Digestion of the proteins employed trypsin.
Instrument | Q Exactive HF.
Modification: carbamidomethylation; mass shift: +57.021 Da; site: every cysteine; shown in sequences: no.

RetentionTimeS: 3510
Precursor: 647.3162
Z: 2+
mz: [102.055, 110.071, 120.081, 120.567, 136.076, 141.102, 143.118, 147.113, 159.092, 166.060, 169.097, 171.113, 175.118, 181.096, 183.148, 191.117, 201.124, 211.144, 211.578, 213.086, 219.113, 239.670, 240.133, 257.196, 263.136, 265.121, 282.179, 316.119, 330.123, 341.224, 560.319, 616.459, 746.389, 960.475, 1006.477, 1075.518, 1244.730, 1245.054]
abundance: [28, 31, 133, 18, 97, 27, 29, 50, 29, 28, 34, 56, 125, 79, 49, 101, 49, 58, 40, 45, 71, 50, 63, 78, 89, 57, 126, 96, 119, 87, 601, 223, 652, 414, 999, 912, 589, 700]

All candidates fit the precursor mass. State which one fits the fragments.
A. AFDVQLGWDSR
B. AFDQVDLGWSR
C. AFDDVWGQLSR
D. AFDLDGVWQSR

C. A count of matched b and y ions gives 4 for A, 4 for B, 6 for C and 4 for D.

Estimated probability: 0.99
Marked peaks:
175.118 → y1
560.319 → y5
746.389 → y6
960.475 → y8
1075.518 → y9
219.113 → b2
191.117 → a2
201.124 → internal LS
120.081 → immonium F
159.092 → immonium W